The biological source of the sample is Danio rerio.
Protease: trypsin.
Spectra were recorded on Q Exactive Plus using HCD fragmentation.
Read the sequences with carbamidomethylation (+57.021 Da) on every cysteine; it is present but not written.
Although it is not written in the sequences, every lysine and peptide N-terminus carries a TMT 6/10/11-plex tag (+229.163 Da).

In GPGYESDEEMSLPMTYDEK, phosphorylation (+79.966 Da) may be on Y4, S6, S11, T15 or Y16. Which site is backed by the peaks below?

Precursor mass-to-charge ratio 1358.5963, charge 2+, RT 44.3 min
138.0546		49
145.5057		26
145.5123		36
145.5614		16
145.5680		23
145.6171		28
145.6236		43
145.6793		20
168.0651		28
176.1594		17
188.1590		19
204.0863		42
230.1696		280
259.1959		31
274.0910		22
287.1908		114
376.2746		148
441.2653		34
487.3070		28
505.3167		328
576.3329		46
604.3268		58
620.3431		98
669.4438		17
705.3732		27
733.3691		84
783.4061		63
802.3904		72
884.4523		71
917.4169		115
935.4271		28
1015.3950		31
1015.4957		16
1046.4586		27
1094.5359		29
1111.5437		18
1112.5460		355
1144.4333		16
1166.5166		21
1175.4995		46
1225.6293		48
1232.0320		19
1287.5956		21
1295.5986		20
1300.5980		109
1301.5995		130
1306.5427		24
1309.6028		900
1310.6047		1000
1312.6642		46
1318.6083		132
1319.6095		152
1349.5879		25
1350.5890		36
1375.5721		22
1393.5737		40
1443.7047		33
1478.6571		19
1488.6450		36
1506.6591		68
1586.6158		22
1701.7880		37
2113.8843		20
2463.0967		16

Supporting ion data: b4+ at 604.3268 and b5+ at 733.3691. Fit: S6, not Y4. Supporting ion data: y9+ at 1312.6642, y10+ at 1443.7047 and y12+ at 1701.7880. Fit: S6, not S11. There is a fit between y5+ at 884.4523, y7+ at 1112.5460 and y8+ at 1225.6293 and S6, and none between y5+ at 884.4523, y7+ at 1112.5460 and y8+ at 1225.6293 and T15. The modification lies on S6, hence GPGYES[+79.9663]DEEMSLPMTYDEK.

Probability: 0.99
Explained peaks: y1+ +K at 376.2746, y2+ +E at 505.3167, y3+ +D at 620.3431, y4+ +Y at 783.4061, y5+ +T at 884.4523, y6+ +M at 1015.4957, y7+ +P at 1112.5460, y8+ +L at 1225.6293, y9+ +S at 1312.6642, y10+ +M at 1443.7047, y12+ +EE at 1701.7880, b1+ +G at 287.1908, b3+ +PG at 441.2653, b4+ +Y at 604.3268, b5+ +E at 733.3691, b7+ +S[+79.9663]D at 1015.3950, b8+ +E at 1144.4333, y2-H2O+ at 487.3070, y7-H2O+ at 1094.5359, y18-H3PO4++ at 1166.5166, b6-H3PO4+ at 802.3904, b7-H3PO4+ at 917.4169, b8-H3PO4+ at 1046.4586, b9-H3PO4+ at 1175.4995, b10-H3PO4+ at 1306.5427, b11-H3PO4+ at 1393.5737, b12-H3PO4+ at 1506.6591, b12-H2O+ at 1586.6158, b17-H3PO4+ at 2113.8843, a1+ at 259.1959, a4+ at 576.3329, a5+ at 705.3732, precursor-H3PO4++ at 1309.6028, precursor-H2O++ at 1349.5879, tag ion at 230.1696